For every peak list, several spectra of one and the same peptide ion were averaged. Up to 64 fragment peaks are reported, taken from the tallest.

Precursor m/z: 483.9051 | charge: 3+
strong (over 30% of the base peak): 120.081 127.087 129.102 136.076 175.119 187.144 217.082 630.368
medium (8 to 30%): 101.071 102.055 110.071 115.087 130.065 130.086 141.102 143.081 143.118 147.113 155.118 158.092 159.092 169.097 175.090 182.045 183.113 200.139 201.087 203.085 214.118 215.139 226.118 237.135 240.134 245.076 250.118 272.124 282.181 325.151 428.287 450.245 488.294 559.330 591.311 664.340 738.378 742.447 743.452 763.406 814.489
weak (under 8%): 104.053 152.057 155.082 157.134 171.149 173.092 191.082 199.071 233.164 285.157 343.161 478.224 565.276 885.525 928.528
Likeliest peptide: N[Deamidated]ENYWGEKPAIK - medium; alternatively NEN[Deamidated]YWGEKPAIK - very low
From protein: Nickel-binding periplasmic protein (nikA, P33590); Taxon: Escherichia coli
Assigned peaks for the leading candidate: 147.11: y(1), 428.29: y(4), 742.45: y(7), 928.53: y(8), 245.08: b(2), 129.10: y(1)-H2O, 130.09: y(1)-NH3, 217.08: a(2), 102.06: Imm-E, 136.08: Imm-Y, 159.09: Imm-W

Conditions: The sample was obtained from Escherichia coli. Dissociation method: HCD.